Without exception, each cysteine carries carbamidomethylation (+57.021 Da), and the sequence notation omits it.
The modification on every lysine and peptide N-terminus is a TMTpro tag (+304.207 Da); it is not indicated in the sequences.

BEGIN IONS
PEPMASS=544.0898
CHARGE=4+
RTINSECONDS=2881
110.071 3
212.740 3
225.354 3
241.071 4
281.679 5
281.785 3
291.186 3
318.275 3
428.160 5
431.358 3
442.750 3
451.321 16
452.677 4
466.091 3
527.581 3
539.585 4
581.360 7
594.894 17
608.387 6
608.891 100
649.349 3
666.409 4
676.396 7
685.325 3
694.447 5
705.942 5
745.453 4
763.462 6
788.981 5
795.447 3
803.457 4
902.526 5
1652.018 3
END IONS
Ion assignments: 451.321 y1, 666.409 y3, 763.462 y4, 581.360 b2, 694.447 b3, 608.891 b8++, 705.942 b10++, 281.679 y2-NH3++, 745.453 y4-H2O, 788.981 b12-H2O++, 539.585 precursor-H2O++++
Sequences that fit:
1. YLIVVRPAPPPSQK (0.90)
PTMs: only the fixed ones
Precursor mass error: +1.0 ppm
Explained intensity: 63%
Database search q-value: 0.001
Protein: Target of Nesh-SH3 (ABI3BP, Q7Z7G0)
Residues: 92-105
Organism: Homo sapiens
Measured neutral mass: 2172.330 Da

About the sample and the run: Sample organism: Homo sapiens. Experimental condition: material: aortic valve leaflet; extract: guanidine HCl extract, glycopeptide enriched (HILIC-Z); multiplexed groups: control valve, noncalcified and calcified regions of diseased valve, pooled reference. The digest was prepared with trypsin. Fragmentation: HCD; instrument: Orbitrap Ascend.